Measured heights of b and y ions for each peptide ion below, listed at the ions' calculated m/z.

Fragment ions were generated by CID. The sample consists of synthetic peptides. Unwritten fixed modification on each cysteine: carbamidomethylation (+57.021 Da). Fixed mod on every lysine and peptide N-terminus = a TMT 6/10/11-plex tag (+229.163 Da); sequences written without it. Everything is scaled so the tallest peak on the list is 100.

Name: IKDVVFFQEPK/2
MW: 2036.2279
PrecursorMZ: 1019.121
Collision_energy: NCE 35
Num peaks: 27
343.254 1 b1
376.276 12 y1
473.328 96 y2
507.342 1 b5++
580.876 3 b6++
602.371 11 y3
654.410 2 b7++
700.512 10 b2
718.439 12 b8++
730.430 8 y4
782.961 7 b9++
815.539 57 b3
831.487 10 b10++
847.998 19 y10++
877.498 16 y5
914.608 31 b4
1013.676 1 b5
1024.567 8 y6
1123.635 12 y7
1160.744 22 b6
1222.703 36 y8
1307.813 18 b7
1337.730 8 y9
1435.871 25 b8
1564.914 100 b9
1661.967 2 b10
1694.988 6 y10

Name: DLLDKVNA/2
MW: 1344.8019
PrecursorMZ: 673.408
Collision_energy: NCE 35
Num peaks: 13
345.197 26 b1
458.281 17 b2
522.329 45 b5++
571.365 61 b3
571.863 25 b6++
628.884 100 b7++
660.424 72 y4
686.392 86 b4
775.451 17 y5
888.535 17 y6
1001.619 19 y7
1043.650 1 b5
1142.719 1 b6

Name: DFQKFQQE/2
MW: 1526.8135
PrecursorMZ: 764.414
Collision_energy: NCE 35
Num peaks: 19
276.119 3 y2
345.197 26 b1
404.178 2 y3
454.756 1 y5++
489.295 21 b4++
492.266 10 b2
518.785 1 y6++
551.246 2 y4
562.829 34 b5++
592.319 14 y7++
620.324 16 b3
626.858 90 b6++
690.887 100 b7++
908.504 20 y5
977.582 16 b4
1036.562 13 y6
1124.651 13 b5
1183.631 35 y7
1252.709 10 b6

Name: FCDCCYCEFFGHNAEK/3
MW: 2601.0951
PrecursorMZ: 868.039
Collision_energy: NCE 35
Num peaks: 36
345.703 1 y4++
376.276 37 y1
377.239 11 b1
414.232 19 y5++
442.743 14 y6++
505.318 31 y2
516.277 7 y7++
537.269 8 b2
576.355 58 y3
589.811 17 y8++
652.296 63 b3
654.333 10 y9++
690.398 100 y4
734.348 11 y10++
812.327 17 b4
815.880 14 y11++
827.457 36 y5
884.479 59 y6
895.895 4 y12++
956.859 25 b12++
972.357 34 b5
975.910 60 y13++
1013.881 84 b13++
1031.547 44 y7
1033.424 10 y14++
1049.399 36 b14++
1113.439 21 y15++
1135.421 51 b6
1178.616 20 y8
1295.452 13 b7
1307.658 4 y9
1424.494 34 b8
1467.689 3 y10
1571.562 21 b9
1718.631 17 b10
1775.652 18 b11

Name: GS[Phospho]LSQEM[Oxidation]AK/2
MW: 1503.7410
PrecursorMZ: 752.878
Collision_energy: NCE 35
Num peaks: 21
287.192 17 b1
362.199 2 y4++
376.276 62 y1
426.228 6 y5++
447.313 34 y2
454.190 29 b2
469.744 100 y6++
526.286 5 y7++
567.274 16 b3
594.348 44 y3
609.786 6 y8++
654.306 89 b4
723.391 80 y4
782.365 18 b5
851.449 35 y5
911.407 38 b6
938.481 77 y6
1051.566 89 y7
1058.443 17 b7
1129.480 26 b8
1218.564 3 y8

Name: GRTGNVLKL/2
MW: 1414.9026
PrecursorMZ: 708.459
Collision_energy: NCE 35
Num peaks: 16
443.293 9 b2
464.282 1 b7++
489.360 16 y2
544.340 1 b3
565.366 6 y8++
601.362 2 b4
602.444 12 y3
642.911 100 b8++
701.512 10 y4
715.405 4 b5
814.473 6 b6
815.555 4 y5
872.577 8 y6
927.557 12 b7
973.624 16 y7
1129.725 1 y8

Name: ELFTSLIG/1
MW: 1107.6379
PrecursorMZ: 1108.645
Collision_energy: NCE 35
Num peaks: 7
359.213 4 b1
472.297 7 b2
619.365 14 b3
720.413 13 b4
807.445 28 b5
920.529 67 b6
1033.613 100 b7

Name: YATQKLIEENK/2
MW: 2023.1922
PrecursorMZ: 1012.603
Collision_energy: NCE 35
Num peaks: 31
376.276 45 y1
393.234 20 b1
431.248 1 y5++
464.271 31 b2
490.319 48 y2
525.821 6 b5++
565.318 10 b3
582.363 16 b6++
619.361 76 y3
638.905 14 b7++
666.419 11 y7++
693.377 24 b4
703.426 28 b8++
730.448 35 y8++
748.404 100 y4
767.948 12 b9++
780.972 41 y9++
816.490 83 y10++
824.969 39 b10++
861.488 70 y5
974.572 76 y6
1050.635 79 b5
1163.719 87 b6
1276.803 75 b7
1331.830 39 y7
1405.846 94 b8
1459.888 13 y8
1534.888 59 b9
1560.936 18 y9
1631.973 34 y10
1648.931 32 b10

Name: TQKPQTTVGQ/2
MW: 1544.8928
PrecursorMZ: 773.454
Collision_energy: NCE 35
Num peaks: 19
303.166 2 y3
331.218 3 b1
459.276 4 b2
505.262 1 y5
521.326 15 b5++
571.850 27 b6++
608.348 17 y9++
622.374 99 b7++
671.908 100 b8++
700.419 84 b9++
730.373 15 y7
816.534 31 b3
1041.646 6 b5
1087.631 5 y8
1142.693 4 b6
1215.689 2 y9
1243.741 3 b7
1342.809 1 b8
1399.831 2 b9

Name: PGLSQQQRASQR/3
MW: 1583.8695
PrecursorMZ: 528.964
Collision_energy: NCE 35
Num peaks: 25
175.119 14 y1
231.127 3 y4++
303.178 4 y2
309.178 3 y5++
327.223 3 b1
373.207 4 y6++
384.244 13 b2
390.210 13 y3
437.236 3 y7++
461.247 25 y4
497.328 54 b3
501.265 14 y8++
544.781 8 y9++
562.822 20 b8++
584.361 25 b4
598.341 11 b9++
601.323 11 y10++
617.348 3 y5
629.834 20 y11++
641.857 23 b10++
705.886 100 b11++
712.419 20 b5
745.406 1 y6
840.478 10 b6
968.536 3 b7